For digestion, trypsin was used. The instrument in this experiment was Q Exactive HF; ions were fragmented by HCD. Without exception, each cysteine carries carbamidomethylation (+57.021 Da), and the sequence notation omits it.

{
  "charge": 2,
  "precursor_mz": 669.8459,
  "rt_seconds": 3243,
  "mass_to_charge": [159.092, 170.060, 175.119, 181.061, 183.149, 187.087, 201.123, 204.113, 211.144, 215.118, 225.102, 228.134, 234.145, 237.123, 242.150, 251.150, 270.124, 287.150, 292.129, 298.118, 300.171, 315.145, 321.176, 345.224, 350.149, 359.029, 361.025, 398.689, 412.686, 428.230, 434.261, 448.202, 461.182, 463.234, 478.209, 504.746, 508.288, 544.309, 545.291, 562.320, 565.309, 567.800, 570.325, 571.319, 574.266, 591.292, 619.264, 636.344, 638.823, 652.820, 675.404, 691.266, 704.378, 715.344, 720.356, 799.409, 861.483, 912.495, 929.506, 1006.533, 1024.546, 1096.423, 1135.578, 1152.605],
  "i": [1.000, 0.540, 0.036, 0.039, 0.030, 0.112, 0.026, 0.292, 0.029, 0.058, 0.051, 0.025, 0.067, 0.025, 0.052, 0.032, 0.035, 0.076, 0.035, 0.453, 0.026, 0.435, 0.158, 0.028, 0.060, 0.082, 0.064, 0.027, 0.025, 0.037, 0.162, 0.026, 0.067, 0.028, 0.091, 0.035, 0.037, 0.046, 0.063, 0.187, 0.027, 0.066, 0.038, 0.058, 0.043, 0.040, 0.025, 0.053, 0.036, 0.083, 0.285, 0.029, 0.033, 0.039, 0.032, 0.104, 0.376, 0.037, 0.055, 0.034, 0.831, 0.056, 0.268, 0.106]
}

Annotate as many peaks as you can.
159.092 is imm W, 1024.546 is y8, 298.118 is b2-NH3, 315.145 is b2, 861.483 is y7, 675.404 is y6, 1135.578 is y9-NH3, 562.320 is y5, 434.261 is y4, 321.176 is y3, 1152.605 is y9, 478.209 is b3, 287.150 is a2, 234.145 is y2, 461.182 is b3-NH3, 567.800 is y9-H2O^2, 545.291 is y5-NH3, 350.149 is YW internal, 242.150 is LQ internal, 544.309 is y5-H2O, 591.292 is QYWL internal, 428.230 is WLQ internal, 292.129 is QY internal, 1006.533 is y8-H2O, 463.234 is YWL internal, 300.171 is WL internal, 201.123 is LS internal

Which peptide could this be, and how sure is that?
WQYWLQLSSK [almost certain]

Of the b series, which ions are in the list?
b2 and b3.

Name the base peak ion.
mz=159.092; ion=imm W; description=the immonium ion of tryptophan

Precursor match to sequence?
Referenced to the computed m/z of 669.8457, the error is +0.3 ppm.